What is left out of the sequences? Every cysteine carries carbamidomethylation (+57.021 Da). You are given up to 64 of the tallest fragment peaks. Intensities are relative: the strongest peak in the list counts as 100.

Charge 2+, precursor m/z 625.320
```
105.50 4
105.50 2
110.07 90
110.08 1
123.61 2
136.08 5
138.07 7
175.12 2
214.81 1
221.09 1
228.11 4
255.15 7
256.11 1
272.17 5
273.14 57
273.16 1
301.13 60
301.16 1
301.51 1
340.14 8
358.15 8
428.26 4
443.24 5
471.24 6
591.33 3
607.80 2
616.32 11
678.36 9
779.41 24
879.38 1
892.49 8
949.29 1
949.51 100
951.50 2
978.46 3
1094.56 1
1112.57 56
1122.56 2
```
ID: HYGITSYGVPR
Confidence: 0.99
Modifications: none; Formula: C57H84N16O16; Monoisotopic mass: 1248.6251 Da; Explained intensity: 93%; Bond coverage: 9 of 10; Precursor neutral mass: 1248.625 Da
Matched peaks:
```
105.50 4 "unknown"
105.50 2 "unknown"
110.07 90 "immonium H"
110.08 1 "unknown"
123.61 2 "unknown"
136.08 5 "immonium Y"
138.07 7 "unknown"
175.12 2 "y1"
214.81 1 "unknown"
221.09 1 "internal YG"
228.11 4 "unknown"
255.15 7 "y2-NH3"
256.11 1 "unknown"
272.17 5 "y2"
273.14 57 "a2"
273.16 1 "unknown"
301.13 60 "b2"
301.16 1 "unknown"
301.51 1 "unknown"
340.14 8 "b3-H2O"
358.15 8 "b3"
428.26 4 "y4"
443.24 5 "a4"
471.24 6 "b4"
591.33 3 "y5"
607.80 2 "unknown"
616.32 11 "precursor-H2O++"
678.36 9 "y6"
779.41 24 "y7"
879.38 1 "unknown"
892.49 8 "y8"
949.29 1 "unknown"
949.51 100 "y9"
951.50 2 "unknown"
978.46 3 "b9"
1094.56 1 "y10-H2O"
1112.57 56 "y10"
1122.56 2 "unknown"
```

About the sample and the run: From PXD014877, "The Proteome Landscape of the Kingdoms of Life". Recorded for this sample: organism: Gallus gallus; fraction: high-pH fraction 7. Enzyme: trypsin. These are HCD spectra acquired on Q Exactive.